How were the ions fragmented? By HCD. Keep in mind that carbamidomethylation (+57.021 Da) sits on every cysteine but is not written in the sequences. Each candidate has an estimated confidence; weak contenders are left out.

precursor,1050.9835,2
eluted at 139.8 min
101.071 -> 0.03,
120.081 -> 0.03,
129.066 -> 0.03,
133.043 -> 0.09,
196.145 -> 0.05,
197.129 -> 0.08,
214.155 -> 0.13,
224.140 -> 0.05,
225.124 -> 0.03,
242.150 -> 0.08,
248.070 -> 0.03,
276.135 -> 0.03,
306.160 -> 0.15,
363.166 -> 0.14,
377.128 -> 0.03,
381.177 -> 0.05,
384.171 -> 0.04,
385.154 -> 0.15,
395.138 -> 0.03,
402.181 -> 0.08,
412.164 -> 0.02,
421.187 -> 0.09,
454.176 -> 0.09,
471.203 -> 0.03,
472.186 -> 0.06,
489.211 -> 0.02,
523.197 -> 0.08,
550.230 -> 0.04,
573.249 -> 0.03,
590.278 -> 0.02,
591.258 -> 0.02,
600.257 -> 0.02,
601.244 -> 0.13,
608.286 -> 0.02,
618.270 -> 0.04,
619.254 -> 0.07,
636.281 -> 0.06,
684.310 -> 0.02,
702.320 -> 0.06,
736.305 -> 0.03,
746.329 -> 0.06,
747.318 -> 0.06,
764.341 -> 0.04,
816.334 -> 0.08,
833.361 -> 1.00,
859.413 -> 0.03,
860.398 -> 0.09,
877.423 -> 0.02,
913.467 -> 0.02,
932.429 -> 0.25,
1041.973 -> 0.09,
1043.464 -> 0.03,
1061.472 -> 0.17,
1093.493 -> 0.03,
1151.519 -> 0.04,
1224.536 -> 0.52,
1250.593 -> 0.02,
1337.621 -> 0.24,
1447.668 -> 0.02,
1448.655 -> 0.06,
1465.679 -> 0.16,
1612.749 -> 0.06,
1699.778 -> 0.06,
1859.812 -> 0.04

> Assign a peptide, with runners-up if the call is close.
QLCSFQIYEVPWEDRM, high, 99%

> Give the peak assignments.
ion	m/z
y2 +RM	306.16
y3 +D	421.19
y4 +E	550.23
y5 +W	736.31
y6 +P	833.36
y7 +V	932.43
y8 +E	1061.47
y9 +Y	1224.54
y10 +I	1337.62
y11 +Q	1465.68
y12 +F	1612.75
y13 +S	1699.78
y14 +C	1859.81
b2 +QL	242.15
b3 +C	402.18
b4 +S	489.21
b5 +F	636.28
b6 +Q	764.34
b7 +I	877.42
y6-17	816.33
y8-18	1043.46
y11-18	1447.67
y11-17	1448.66
b2-18	224.14
b2-17	225.12
b3-18	384.17
b3-17	385.15
b4-18	471.20
b4-17	472.19
b5-18	618.27
b5-17	619.25
b6-18	746.33
b6-17	747.32
b7-18	859.41
b7-17	860.40
b9-18	1151.52
b10-18	1250.59
a1	101.07
a2	214.16
a5	608.29
precursor-18^2	1041.97
VP internal	197.13
CS internal	248.07
FQ internal	276.14
SFQ internal	363.17
CSF-18 internal	377.13
CSF internal	395.14
CSFQ internal	523.20
PWEDR internal	684.31
imm F	120.08
imm C(cam)	133.04

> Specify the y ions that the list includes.
y2, y3, y4, y5, y6, y7, y8, y9, y10, y11, y12, y13 and y14.

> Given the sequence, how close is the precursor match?
m/z calculated: 1050.9795. Resulting error: +3.8 ppm.